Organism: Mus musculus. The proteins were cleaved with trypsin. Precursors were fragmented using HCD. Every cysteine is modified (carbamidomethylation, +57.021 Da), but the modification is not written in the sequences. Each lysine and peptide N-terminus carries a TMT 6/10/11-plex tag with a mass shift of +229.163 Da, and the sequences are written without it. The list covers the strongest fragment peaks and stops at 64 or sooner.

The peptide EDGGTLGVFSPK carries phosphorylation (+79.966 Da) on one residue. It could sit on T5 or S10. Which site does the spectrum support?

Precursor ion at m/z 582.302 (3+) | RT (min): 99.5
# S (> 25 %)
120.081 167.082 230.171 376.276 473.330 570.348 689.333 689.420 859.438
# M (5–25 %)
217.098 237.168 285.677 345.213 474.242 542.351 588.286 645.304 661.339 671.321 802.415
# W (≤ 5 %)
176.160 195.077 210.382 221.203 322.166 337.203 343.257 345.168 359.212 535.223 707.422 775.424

Ion(s) b5 at 689.333, b6 at 802.415 and b7 at 859.438: match for S10, no match for T5. Site: S10. Peptide: EDGGTLGVFS[+79.9663]PK.

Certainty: 99%
Peak identities:
* 120.081 = immonium F
* 473.330 = y2
* 859.438 = b7
* 689.333 = b5
* 230.171 = intact tag
* 376.276 = y1
* 689.420 = y4-98
* 474.242 = b2
* 588.286 = b4
* 661.339 = a5
* 671.321 = b5-18
* 345.213 = y4-98^2
* 802.415 = b6
* 237.168 = y2^2
* 542.351 = y3-98
* 359.212 = b1